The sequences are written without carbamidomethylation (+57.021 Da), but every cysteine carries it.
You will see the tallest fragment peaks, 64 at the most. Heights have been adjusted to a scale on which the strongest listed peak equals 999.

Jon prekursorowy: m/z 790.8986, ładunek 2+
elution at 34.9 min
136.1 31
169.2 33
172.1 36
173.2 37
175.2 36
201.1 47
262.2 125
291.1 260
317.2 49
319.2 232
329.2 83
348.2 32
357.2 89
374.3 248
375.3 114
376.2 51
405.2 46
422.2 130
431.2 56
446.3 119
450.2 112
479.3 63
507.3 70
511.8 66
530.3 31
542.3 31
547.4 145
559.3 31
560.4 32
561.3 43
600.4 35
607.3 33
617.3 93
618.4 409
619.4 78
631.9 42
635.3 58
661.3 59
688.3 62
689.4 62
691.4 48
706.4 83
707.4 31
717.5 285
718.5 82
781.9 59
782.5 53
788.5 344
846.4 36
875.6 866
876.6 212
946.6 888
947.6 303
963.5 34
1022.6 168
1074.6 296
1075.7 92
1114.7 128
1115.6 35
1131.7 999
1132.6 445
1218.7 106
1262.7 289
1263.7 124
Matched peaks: 1131.7 y12, 946.6 y10, 875.6 y9, 1132.6 y12 M+1, 618.4 y6, 788.5 y8, 947.6 y10 M+1, 1074.6 y11, 1262.7 y13, 717.5 y7, 291.1 a4, 319.2 b4, 876.6 y9 M+1, 547.4 y5, 422.2 a5, 1114.7 y12-NH3, 262.2 y2, 1263.7 y13 M+1, 446.3 y4, 375.3 y3, 450.2 b5, 617.3 b7-H2O, 1075.7 y11 M+1, 357.2 y3-H2O, 706.4 b8, 718.5 y7 M+1, 619.4 y6 M+1, 507.3 b6, 479.3 a6, 688.3 b8-H2O, 781.9 precursor-H2O 2+, 635.3 b7, 631.9 y13 2+, 175.2 y1, 172.1 b3, 846.4 b10-H2O, 1115.6 y12-NH3 M+1, 600.4 y6-H2O, 963.5 b11, 607.3 a7, 530.3 y5-NH3, 707.4 b8 M+1
Candidates:
1) GGGFMGQASAVATAISR: near certain
Molecular formula: C66H109N21O22S; Monoisotopic mass: 1579.7777 Da; Share of listed intensity explained: 85%; Bonds covered: 14 of 16; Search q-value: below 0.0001; From protein: 30S ribosomal protein S9 (Nmar_0425, A9A5C2); Organism: Nitrosopumilus maritimus; Observed mass: 1579.783 Da; Order not shown by the fragments: none

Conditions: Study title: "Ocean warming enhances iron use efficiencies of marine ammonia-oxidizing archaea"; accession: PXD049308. The sample under study is from Nitrosopumilus maritimus SCM1. Sample conditions: strain: SCM1; material: whole cells; medium: trace metal clean medium with 1 mM ammonia. Peptides were produced with trypsin as the protease. Measurements were performed with Orbitrap Fusion as the instrument. Fragment masses are of low resolution, good to about 0.5 m/z.